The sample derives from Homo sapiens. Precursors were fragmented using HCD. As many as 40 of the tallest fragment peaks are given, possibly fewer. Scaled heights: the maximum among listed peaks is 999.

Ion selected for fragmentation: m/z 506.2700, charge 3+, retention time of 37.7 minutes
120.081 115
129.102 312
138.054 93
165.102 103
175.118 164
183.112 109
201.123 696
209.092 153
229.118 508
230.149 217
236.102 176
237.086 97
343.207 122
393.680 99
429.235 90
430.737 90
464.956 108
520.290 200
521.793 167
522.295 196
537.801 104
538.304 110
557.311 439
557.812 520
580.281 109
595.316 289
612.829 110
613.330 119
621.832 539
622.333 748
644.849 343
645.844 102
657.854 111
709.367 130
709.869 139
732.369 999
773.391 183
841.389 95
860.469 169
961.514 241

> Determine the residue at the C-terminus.
That is arginine (R).

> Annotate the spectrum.
mz,ion
175.118,y1 +R
520.290,y4 +MTI
732.369,y6 +PD
860.469,y7 +K
430.737,y7^2+
961.514,y8 +T
537.801,y9^2+ +I
595.316,y10^2+ +D
644.849,y11^2+ +V
709.367,y12^2+ +E
229.118,b2 +VE
201.123,a2
230.149,internal TK
429.235,internal VDIT
538.304,y9^2+ iso1
709.869,y12^2+ iso1

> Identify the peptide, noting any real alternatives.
{"VEVDITKPDMTIR": "90%"}

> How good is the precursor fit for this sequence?
Theoretical m/z 506.2728; mass error -5.6 ppm.